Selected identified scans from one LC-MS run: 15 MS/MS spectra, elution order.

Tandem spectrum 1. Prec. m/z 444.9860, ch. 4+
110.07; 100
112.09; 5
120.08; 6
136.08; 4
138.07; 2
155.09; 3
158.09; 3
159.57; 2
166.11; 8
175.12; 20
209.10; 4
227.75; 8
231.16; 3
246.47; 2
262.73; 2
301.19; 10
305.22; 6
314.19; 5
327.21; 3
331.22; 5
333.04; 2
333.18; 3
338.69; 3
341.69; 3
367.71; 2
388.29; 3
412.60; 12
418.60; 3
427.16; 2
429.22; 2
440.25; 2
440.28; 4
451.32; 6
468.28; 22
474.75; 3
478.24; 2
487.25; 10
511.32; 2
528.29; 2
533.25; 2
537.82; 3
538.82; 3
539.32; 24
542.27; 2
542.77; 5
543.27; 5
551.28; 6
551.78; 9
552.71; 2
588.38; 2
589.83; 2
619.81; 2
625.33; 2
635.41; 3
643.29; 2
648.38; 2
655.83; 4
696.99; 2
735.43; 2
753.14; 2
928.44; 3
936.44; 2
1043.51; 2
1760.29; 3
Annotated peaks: 175.12 is y1 +R | 331.22 is y2 +R | 166.11 is y2 2+ | 341.69 is y5 2+ +HVD | 487.25 is y8 2+ +SGF | 551.28 is y9 2+ +Q | 619.81 is y10 2+ +H | 468.28 is b1 +(tmtpro)-Y | 539.32 is b2 +A | 338.69 is b3 2+ +H | 474.75 is b6 2+ +QSG | 158.09 is y1-NH3 | 314.19 is y2-NH3 | 429.22 is y3-NH3 | 528.29 is y4-NH3 | 333.18 is y5-NH3 2+ | 478.24 is y8-H2O 2+ | 542.27 is y9-H2O 2+ | 542.77 is y9-NH3 2+ | 440.28 is a1 | 511.32 is a2 | 648.38 is a3 | 209.10 is int(AH) | 110.07 is immonium H | 112.09 is immonium R-NH3 | 120.08 is immonium F | 136.08 is immonium Y | 305.22 is cleaved tag | 543.27 is y9-NH3 2+ 13C
Ranked matches:
1) (tmtpro)-YAHQSGFHVDRR: high
Intensity explained: 70% | Order not shown by the fragments: S5-G6, H8-D10

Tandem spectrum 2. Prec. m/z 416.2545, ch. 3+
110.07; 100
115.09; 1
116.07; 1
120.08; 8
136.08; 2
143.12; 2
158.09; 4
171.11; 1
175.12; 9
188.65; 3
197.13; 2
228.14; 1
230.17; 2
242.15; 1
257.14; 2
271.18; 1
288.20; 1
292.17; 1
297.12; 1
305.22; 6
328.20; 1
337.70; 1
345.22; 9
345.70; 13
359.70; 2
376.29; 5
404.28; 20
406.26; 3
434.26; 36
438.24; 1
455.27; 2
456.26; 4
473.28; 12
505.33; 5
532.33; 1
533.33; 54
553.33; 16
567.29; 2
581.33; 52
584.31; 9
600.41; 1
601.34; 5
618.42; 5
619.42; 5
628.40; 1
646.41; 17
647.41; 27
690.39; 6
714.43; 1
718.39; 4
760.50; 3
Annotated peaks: 175.12 is y1 +R | 288.20 is y2 +L | 345.22 is y3 +G | 473.28 is y4 +Q | 601.34 is y5 +Q | 714.43 is y6 +L | 404.28 is b1 +(tmtpro)-V | 533.33 is b2 +E | 646.41 is b3 +L | 158.09 is y1-NH3 | 271.18 is y2-NH3 | 328.20 is y3-NH3 | 455.27 is y4-H2O | 456.26 is y4-NH3 | 584.31 is y5-NH3 | 628.40 is b3-H2O | 376.29 is a1 | 505.33 is a2 | 618.42 is a3 | 305.22 is cleaved tag
Ranked matches:
1) (tmtpro)-VELQQGLR: high
Intensity explained: 37% | Order not shown by the fragments: none

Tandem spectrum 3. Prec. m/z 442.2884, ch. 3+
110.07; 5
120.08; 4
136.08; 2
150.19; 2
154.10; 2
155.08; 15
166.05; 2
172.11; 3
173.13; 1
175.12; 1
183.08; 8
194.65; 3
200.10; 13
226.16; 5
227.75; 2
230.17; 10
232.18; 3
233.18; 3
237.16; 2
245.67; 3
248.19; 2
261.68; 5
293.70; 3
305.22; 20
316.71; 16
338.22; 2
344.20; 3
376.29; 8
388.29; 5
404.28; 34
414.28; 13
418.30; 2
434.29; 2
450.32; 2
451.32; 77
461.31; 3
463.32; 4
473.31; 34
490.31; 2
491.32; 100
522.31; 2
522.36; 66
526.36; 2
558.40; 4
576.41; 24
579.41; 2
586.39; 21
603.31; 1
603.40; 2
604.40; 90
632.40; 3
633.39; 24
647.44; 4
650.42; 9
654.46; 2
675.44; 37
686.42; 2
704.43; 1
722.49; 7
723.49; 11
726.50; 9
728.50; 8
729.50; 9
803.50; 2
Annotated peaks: 451.32 is y1 +K(tmtpro) | 226.16 is y1 2+ | 522.36 is y2 +A | 261.68 is y2 2+ | 650.42 is y3 +Q | 404.28 is b1 +(tmtpro)-V | 491.32 is b2 +S | 604.40 is b3 +L | 675.44 is b4 +A | 803.50 is b5 +Q | 434.29 is y1-NH3 | 632.40 is y3-H2O | 633.39 is y3-NH3 | 704.43 is y4-NH3 | 473.31 is b2-H2O | 586.39 is b3-H2O | 376.29 is a1 | 463.32 is a2 | 576.41 is a3 | 647.44 is a4 | 172.11 is int(AQ-CO) | 200.10 is int(AQ) | 305.22 is cleaved tag
Ranked matches:
1) (tmtpro)-VSLAQAK(tmtpro): high
Intensity explained: 76% | Order not shown by the fragments: none

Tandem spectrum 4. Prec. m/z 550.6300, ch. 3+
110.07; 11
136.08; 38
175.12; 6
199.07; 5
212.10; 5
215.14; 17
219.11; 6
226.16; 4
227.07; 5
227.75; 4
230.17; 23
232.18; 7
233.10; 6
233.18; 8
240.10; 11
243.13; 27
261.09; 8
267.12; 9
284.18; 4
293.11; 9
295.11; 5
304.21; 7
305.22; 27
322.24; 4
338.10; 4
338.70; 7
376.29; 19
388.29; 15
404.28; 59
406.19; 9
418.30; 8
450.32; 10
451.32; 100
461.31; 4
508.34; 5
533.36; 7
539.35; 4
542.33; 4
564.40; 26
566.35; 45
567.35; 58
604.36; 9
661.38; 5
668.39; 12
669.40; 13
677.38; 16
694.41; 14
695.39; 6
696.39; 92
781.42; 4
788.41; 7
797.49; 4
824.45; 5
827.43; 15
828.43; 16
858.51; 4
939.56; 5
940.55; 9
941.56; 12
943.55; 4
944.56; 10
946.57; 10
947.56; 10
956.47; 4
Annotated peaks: 451.32 is y1 +K(tmtpro) | 226.16 is y1 2+ | 566.35 is y2 +D | 694.41 is y3 +Q | 404.28 is b1 +(tmtpro)-V | 567.35 is b2 +Y | 696.39 is b3 +E | 827.43 is b4 +M | 956.47 is b5 +E | 677.38 is y3-NH3 | 338.70 is y3-H2O 2+ | 376.29 is a1 | 539.35 is a2 | 668.39 is a3 | 233.10 is int(EM-CO) | 261.09 is int(EM) | 293.11 is int(YE) | 136.08 is immonium Y | 305.22 is cleaved tag
Ranked matches:
1) (tmtpro)-VYEMEQDK(tmtpro): high
Intensity explained: 58% | Order not shown by the fragments: none

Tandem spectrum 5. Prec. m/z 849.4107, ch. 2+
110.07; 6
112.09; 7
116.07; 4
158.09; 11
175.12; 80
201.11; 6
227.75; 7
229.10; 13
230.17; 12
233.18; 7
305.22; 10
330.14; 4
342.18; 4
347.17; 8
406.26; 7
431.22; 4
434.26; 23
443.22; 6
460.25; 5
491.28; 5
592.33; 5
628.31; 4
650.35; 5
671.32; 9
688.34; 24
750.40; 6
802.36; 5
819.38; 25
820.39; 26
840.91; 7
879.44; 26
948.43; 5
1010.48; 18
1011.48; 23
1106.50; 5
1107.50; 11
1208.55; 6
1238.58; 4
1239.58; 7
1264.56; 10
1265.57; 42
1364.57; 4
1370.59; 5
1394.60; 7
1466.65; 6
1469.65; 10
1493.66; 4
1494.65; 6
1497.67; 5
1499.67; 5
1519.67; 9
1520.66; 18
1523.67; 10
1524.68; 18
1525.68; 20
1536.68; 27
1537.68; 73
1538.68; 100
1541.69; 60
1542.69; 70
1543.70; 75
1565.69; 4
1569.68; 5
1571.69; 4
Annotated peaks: 175.12 is y1 +R | 347.17 is y3 +GD | 460.25 is y4 +I | 688.34 is y6 +PM | 819.38 is y7 +M | 948.43 is y8 +E | 1106.50 is y10 +GT | 1264.56 is y12 +GT | 434.26 is b1 +(tmtpro)-E | 491.28 is b2 +G | 592.33 is b3 +T | 750.40 is b5 +GT | 879.44 is b6 +E | 1010.48 is b7 +M | 1238.58 is b9 +PM | 158.09 is y1-NH3 | 330.14 is y3-NH3 | 443.22 is y4-NH3 | 671.32 is y6-NH3 | 802.36 is y7-NH3 | 406.26 is a1 | 342.18 is int(PMI) | 112.09 is immonium R-NH3 | 305.22 is cleaved tag | 820.39 is y7 13C | 1011.48 is b7 13C
Ranked matches:
1) (tmtpro)-EGTGTEMPMIGDR: high
Intensity explained: 34% | Order not shown by the fragments: G4-T5, P8-M9, G11-D12

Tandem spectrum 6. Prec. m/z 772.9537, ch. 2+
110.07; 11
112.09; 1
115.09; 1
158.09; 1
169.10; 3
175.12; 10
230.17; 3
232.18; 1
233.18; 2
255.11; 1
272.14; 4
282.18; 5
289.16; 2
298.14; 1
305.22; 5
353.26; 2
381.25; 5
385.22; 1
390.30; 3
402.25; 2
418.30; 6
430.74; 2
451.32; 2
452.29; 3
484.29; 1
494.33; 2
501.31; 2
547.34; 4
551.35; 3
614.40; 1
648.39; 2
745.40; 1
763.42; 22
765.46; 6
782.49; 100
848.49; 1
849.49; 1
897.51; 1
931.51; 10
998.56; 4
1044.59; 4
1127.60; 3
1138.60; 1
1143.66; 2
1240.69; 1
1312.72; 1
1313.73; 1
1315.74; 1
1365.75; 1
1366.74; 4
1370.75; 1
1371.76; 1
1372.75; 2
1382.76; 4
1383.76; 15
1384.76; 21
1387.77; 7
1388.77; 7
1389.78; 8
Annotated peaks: 175.12 is y1 +R | 289.16 is y2 +N | 402.25 is y3 +I | 501.31 is y4 +V | 614.40 is y5 +I | 782.49 is y7 +PA | 897.51 is y8 +D | 998.56 is y9 +T | 1127.60 is y10 +E | 418.30 is b1 +(tmtpro)-L | 547.34 is b2 +E | 648.39 is b3 +T | 763.42 is b4 +D | 931.51 is b6 +PA | 1044.59 is b7 +I | 1143.66 is b8 +V | 158.09 is y1-NH3 | 272.14 is y2-NH3 | 385.22 is y3-NH3 | 484.29 is y4-NH3 | 765.46 is y7-NH3 | 745.40 is b4-H2O | 390.30 is a1 | 169.10 is int(PA) | 282.18 is int(PAI) | 381.25 is int(PAIV) | 494.33 is int(PAIVI) | 112.09 is immonium R-NH3 | 305.22 is cleaved tag
Ranked matches:
1) (tmtpro)-LETDPAIVINR: high
Intensity explained: 66% | Order not shown by the fragments: P5-A6

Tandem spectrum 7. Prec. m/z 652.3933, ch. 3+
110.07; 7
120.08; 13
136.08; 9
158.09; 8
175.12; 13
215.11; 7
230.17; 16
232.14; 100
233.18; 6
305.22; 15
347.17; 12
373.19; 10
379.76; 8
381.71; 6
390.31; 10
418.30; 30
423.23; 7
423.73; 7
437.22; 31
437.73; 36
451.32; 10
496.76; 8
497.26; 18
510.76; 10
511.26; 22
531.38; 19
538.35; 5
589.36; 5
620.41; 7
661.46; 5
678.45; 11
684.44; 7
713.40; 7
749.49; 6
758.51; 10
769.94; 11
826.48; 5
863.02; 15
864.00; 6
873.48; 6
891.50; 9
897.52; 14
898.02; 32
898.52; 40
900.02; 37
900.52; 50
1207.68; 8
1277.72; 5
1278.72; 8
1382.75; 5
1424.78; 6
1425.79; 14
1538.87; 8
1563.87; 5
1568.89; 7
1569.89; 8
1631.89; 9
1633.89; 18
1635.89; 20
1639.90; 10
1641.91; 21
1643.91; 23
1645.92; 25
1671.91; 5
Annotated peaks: 175.12 is y1 +R | 232.14 is y2 +G | 347.17 is y3 +D | 1277.72 is y9 | 1424.78 is y10 +F | 418.30 is b1 +(tmtpro)-L | 531.38 is b2 +I | 678.45 is b3 +F | 749.49 is b4 +A | 158.09 is y1-NH3 | 215.11 is y2-NH3 | 390.31 is a1 | 120.08 is immonium F | 305.22 is cleaved tag | 1278.72 is y9 13C
Ranked matches:
1) (tmtpro)-LIFAGK(tmtpro)QLEDGR: high
Intensity explained: 28% | Order not shown by the fragments: G5-E9

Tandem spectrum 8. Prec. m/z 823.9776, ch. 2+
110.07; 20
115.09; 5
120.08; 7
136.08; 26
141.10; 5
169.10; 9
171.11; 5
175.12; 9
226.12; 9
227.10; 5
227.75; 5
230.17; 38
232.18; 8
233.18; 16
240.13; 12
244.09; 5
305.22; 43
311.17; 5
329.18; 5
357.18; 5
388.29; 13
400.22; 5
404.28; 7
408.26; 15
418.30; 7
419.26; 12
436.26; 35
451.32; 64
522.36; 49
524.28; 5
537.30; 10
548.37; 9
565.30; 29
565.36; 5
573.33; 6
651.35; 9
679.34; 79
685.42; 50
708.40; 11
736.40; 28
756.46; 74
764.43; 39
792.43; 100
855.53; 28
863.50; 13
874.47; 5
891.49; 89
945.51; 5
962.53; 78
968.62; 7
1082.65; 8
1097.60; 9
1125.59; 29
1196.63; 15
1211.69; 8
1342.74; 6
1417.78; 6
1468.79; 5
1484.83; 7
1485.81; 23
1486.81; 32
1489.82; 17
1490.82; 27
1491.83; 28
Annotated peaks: 451.32 is y1 +K(tmtpro) | 522.36 is y2 +A | 685.42 is y3 +Y | 756.46 is y4 +A | 855.53 is y5 +V | 968.62 is y6 +L | 1082.65 is y7 +N | 1211.69 is y8 +E | 436.26 is b1 +(tmtpro)-M | 565.30 is b2 +E | 679.34 is b3 +N | 792.43 is b4 +L | 891.49 is b5 +V | 962.53 is b6 +A | 1125.59 is b7 +Y | 1196.63 is b8 +A | 874.47 is b5-NH3 | 945.51 is b6-NH3 | 408.26 is a1 | 537.30 is a2 | 651.35 is a3 | 764.43 is a4 | 863.50 is a5 | 1097.60 is a7 | 171.11 is int(VA) | 244.09 is int(EN) | 357.18 is int(ENL) | 136.08 is immonium Y | 305.22 is cleaved tag
Ranked matches:
1) (tmtpro)-MENLVAYAK(tmtpro): high
Intensity explained: 69% | Order not shown by the fragments: none

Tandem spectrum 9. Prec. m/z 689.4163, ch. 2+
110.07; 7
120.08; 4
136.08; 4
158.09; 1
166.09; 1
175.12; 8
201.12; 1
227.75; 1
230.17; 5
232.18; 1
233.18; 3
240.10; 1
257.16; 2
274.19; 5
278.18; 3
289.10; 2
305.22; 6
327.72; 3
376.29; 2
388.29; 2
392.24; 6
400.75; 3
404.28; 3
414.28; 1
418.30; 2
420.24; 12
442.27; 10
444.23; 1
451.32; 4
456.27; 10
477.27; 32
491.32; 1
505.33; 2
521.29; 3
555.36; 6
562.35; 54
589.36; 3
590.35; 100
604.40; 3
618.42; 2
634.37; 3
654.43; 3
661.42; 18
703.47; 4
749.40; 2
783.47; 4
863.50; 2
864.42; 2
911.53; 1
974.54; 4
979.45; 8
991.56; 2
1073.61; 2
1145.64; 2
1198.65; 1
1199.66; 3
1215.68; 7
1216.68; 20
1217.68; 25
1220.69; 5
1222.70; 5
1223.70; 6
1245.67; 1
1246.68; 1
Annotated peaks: 175.12 is y1 +R | 274.19 is y2 +V | 974.54 is y8 | 404.28 is b1 +(tmtpro)-V | 491.32 is b2 +S | 604.40 is b3 +L | 703.47 is b4 +V | 863.50 is b5 +C(cam) | 991.56 is b6 +Q | 158.09 is y1-NH3 | 257.16 is y2-NH3 | 376.29 is a1 | 305.22 is cleaved tag
Ranked matches:
1) (tmtpro)-VSLVC(cam)QIVR: fairly high
Intensity explained: 9% | Order not shown by the fragments: none

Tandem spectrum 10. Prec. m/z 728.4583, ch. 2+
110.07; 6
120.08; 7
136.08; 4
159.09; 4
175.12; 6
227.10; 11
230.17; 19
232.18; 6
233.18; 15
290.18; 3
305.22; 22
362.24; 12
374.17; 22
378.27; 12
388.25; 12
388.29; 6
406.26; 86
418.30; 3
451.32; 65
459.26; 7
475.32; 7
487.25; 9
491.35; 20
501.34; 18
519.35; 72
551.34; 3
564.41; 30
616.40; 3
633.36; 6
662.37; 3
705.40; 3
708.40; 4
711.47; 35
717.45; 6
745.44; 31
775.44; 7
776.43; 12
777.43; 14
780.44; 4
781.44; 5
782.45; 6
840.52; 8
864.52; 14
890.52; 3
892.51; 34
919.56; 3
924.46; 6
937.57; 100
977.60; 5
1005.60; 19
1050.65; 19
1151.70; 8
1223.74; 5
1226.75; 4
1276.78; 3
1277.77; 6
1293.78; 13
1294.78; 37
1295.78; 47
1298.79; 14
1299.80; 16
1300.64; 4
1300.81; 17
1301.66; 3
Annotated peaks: 451.32 is y1 +K(tmtpro) | 564.41 is y2 +I | 711.47 is y3 +F | 840.52 is y4 +E | 937.57 is y5 +P | 1050.65 is y6 +L | 406.26 is b1 +(tmtpro)-T | 519.35 is b2 +L | 616.40 is b3 +P | 745.44 is b4 +E | 892.51 is b5 +F | 1005.60 is b6 +I | 919.56 is y5-H2O | 501.34 is b2-H2O | 378.27 is a1 | 491.35 is a2 | 717.45 is a4 | 864.52 is a5 | 977.60 is a6 | 227.10 is int(PE) | 374.17 is int(PEF) | 487.25 is int(LPEF) | 120.08 is immonium F | 305.22 is cleaved tag
Ranked matches:
1) (tmtpro)-TLPEFIK(tmtpro): high
Intensity explained: 64% | Order not shown by the fragments: none

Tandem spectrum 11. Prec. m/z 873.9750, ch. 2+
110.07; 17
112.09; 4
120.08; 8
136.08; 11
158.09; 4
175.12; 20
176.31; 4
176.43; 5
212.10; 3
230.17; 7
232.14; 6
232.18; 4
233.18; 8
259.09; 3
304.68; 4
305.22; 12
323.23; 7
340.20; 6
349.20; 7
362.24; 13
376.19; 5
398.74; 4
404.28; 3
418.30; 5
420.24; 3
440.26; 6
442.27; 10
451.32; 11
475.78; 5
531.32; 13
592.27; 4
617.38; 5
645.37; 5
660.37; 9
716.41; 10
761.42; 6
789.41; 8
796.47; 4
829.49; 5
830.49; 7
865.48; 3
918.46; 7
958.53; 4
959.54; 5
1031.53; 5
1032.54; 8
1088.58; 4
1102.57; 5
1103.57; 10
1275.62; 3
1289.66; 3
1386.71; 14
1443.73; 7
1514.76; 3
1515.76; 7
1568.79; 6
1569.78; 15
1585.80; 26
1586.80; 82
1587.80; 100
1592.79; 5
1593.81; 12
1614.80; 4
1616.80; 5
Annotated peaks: 175.12 is y1 +R | 232.14 is y2 +G | 531.32 is y5 +SLV | 660.37 is y6 +E | 789.41 is y7 +E | 918.46 is y8 +E | 1031.53 is y9 +L | 1102.57 is y10 +A | 362.24 is b1 +(tmtpro)-G | 645.37 is b3 +PW | 716.41 is b4 +A | 829.49 is b5 +L | 958.53 is b6 +E | 158.09 is y1-NH3 | 617.38 is a3 | 112.09 is immonium R-NH3 | 305.22 is cleaved tag
Ranked matches:
1) (tmtpro)-GPWALEEESLVGR: high
Intensity explained: 22% | Order not shown by the fragments: P2-W3, S9-V11

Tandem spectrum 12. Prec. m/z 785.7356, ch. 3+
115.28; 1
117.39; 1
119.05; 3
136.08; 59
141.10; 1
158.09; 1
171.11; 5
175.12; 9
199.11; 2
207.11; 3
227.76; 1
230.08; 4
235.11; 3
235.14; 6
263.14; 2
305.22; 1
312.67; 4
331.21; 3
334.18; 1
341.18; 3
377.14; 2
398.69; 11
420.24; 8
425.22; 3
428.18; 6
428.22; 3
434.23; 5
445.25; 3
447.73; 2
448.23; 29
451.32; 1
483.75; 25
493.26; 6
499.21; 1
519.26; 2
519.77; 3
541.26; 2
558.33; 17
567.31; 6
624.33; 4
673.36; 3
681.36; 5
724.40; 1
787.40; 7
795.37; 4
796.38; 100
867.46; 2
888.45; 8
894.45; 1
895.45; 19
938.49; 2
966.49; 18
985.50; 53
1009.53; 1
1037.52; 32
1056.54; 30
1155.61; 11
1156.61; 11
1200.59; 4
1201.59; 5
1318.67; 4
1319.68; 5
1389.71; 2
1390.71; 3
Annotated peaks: 175.12 is y1 +R | 331.21 is y3 +GV | 445.25 is y4 +N | 558.33 is y5 +L | 673.36 is y6 +D | 787.40 is y7 +N | 888.45 is y8 +T | 985.50 is y9 +P | 493.26 is y9 2+ | 1056.54 is y10 +A | 1155.61 is y11 +V | 1318.67 is y12 +Y | 1389.71 is y13 +A | 420.24 is b1 +(tmtpro)-D | 567.31 is b2 +F | 624.33 is b3 +G | 681.36 is b4 +G | 796.38 is b5 +D | 895.45 is b6 +V | 966.49 is b7 +A | 1037.52 is b8 +A | 1200.59 is b9 +Y | 158.09 is y1-NH3 | 428.22 is y4-NH3 | 519.77 is y10-H2O 2+ | 867.46 is a6 | 938.49 is a7 | 1009.53 is a8 | 171.11 is int(VA) | 199.11 is int(PT) | 207.11 is int(AY-CO) | 230.08 is int(ND) | 235.11 is int(AY) | 235.14 is int(YV-CO) | 263.14 is int(YV) | 334.18 is int(AYV) | 377.14 is int(FGGD) | 428.18 is int(PTND) | 541.26 is int(PTNDL) | 136.08 is immonium Y | 305.22 is cleaved tag | 1156.61 is y11 13C | 1201.59 is b9 13C | 1319.68 is y12 13C
Ranked matches:
1) (tmtpro)-DFGGDVAAYVAPTNDLNGVR: high
Intensity explained: 82% | Order not shown by the fragments: G18-V19

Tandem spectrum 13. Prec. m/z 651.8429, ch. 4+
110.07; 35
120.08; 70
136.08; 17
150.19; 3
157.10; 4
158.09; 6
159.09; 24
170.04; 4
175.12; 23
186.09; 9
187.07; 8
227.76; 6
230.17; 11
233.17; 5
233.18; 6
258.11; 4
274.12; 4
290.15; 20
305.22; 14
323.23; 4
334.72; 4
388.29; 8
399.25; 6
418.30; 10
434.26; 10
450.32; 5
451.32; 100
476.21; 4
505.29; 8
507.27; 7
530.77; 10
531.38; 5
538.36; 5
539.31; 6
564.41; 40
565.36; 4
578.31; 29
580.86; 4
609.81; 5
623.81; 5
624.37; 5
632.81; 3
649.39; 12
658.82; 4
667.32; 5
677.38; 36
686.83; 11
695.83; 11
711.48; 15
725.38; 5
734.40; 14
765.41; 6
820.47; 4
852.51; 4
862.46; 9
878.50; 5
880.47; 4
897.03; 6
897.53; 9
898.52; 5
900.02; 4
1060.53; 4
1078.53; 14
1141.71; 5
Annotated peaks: 451.32 is y1 +K(tmtpro) | 564.41 is y2 +L | 711.48 is y3 +F | 897.53 is y5 +GE | 434.26 is b1 +(tmtpro)-E | 578.31 is b3 +SG | 677.38 is b4 +V | 734.40 is b5 +G | 862.46 is b6 +Q | 1078.53 is b8 +TD | 1060.53 is b8-H2O | 649.39 is a4 | 157.10 is int(GV) | 158.09 is int(GQ-CO) | 186.09 is int(GQ) | 187.07 is int(GE) | 258.11 is int(EAG) | 274.12 is int(WS) | 120.08 is immonium F | 159.09 is immonium W | 305.22 is cleaved tag
Ranked matches:
1) (tmtpro)-ESGVGQTDWSGVEAGEFLK(tmtpro): high
Intensity explained: 58% | Order not shown by the fragments: S2-G3, T7-D8, W9-A14, G15-E16

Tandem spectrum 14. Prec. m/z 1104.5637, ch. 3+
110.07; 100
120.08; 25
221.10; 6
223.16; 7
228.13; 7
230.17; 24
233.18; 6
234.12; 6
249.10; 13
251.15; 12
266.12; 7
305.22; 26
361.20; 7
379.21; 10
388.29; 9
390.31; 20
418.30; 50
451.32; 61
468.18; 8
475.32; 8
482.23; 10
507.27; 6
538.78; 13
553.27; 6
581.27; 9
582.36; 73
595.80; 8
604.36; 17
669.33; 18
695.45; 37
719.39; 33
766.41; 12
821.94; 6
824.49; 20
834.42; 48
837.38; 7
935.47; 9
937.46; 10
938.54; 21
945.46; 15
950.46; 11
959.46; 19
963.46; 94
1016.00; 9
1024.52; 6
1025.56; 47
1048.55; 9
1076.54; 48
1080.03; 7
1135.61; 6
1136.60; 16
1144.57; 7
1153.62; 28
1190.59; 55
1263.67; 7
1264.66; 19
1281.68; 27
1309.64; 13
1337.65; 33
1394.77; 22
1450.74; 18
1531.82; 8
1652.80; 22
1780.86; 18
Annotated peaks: 451.32 is y1 +K(tmtpro) | 582.36 is y2 +M | 695.45 is y3 +I | 824.49 is y4 +E | 938.54 is y5 +N | 1025.56 is y6 +S | 1153.62 is y7 +Q | 1281.68 is y8 +Q | 1394.77 is y9 +L | 1531.82 is y10 +H | 766.41 is y10 2+ | 418.30 is b1 +(tmtpro)-I | 475.32 is b2 +G | 604.36 is b3 +E | 719.39 is b4 +D | 834.42 is b5 +D | 963.46 is b6 +E | 1076.54 is b7 +I | 1190.59 is b8 +N | 1337.65 is b9 +F | 1450.74 is b10 +L | 1652.80 is b12 +SD | 1780.86 is b13 +Q | 959.46 is b14 2+ +H | 1016.00 is b15 2+ +L | 1080.03 is b16 2+ +Q | 1135.61 is y7-H2O | 1136.60 is y7-NH3 | 1263.67 is y8-H2O | 1264.66 is y8-NH3 | 821.94 is y11-NH3 2+ | 950.46 is b14-H2O 2+ | 390.31 is a1 | 935.47 is a6 | 1048.55 is a7 | 223.16 is int(HL-CO) | 228.13 is int(IN) | 251.15 is int(HL) | 266.12 is int(QH) | 379.21 is int(QHL) | 468.18 is int(SDQH) | 507.27 is int(QHLQ) | 110.07 is immonium H | 120.08 is immonium F | 305.22 is cleaved tag
Ranked matches:
1) (tmtpro)-IGEDDEINFLSDQHLQQSNEIMK(tmtpro): high
Intensity explained: 86% | Order not shown by the fragments: S11-D12

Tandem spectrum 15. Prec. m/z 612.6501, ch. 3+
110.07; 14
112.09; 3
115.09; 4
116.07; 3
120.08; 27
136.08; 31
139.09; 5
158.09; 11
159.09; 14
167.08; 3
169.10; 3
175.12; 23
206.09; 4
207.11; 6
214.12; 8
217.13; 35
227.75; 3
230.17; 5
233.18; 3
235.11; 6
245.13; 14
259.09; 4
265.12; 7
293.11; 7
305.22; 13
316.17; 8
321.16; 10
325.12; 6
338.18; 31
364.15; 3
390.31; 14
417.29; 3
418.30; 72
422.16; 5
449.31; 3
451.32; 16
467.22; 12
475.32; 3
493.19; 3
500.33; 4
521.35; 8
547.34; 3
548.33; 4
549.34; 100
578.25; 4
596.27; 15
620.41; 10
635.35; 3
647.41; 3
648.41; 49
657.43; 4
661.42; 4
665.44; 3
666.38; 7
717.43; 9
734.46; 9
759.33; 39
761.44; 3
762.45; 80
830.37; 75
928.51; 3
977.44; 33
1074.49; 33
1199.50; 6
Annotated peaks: 175.12 is y1 +R | 338.18 is y2 +Y | 467.22 is y3 +E | 596.27 is y4 +E | 759.33 is y5 +Y | 830.37 is y6 +A | 977.44 is y7 +F | 1074.49 is y8 +P | 418.30 is b1 +(tmtpro)-L | 549.34 is b2 +M | 648.41 is b3 +V | 762.45 is b4 +N | 158.09 is y1-NH3 | 321.16 is y2-NH3 | 578.25 is y4-H2O | 390.31 is a1 | 521.35 is a2 | 620.41 is a3 | 734.46 is a4 | 207.11 is int(AY-CO) | 214.12 is int(VN) | 217.13 is int(PF-CO) | 235.11 is int(AY) | 245.13 is int(PF) | 259.09 is int(EE) | 265.12 is int(YE-CO) | 293.11 is int(YE) | 316.17 is int(PFA) | 364.15 is int(AYE) | 422.16 is int(YEE) | 493.19 is int(AYEE) | 112.09 is immonium R-NH3 | 120.08 is immonium F | 136.08 is immonium Y | 305.22 is cleaved tag
Ranked matches:
1) (tmtpro)-LMVNPFAYEEYR: high
Intensity explained: 85% | Order not shown by the fragments: none

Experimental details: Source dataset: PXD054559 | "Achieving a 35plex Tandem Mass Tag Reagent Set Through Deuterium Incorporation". Sample: Homo sapiens. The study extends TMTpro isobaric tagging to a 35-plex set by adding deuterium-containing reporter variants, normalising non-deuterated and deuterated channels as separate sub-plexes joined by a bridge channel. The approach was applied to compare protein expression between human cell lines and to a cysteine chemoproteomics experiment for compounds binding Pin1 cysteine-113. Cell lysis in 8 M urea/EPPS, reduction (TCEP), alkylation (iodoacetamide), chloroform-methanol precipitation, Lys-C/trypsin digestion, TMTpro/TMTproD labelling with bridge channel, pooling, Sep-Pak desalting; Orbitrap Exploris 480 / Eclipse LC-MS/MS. The sample: material: cells. Proteins were proteolysed with trypsin. Fragmentation technique: HCD.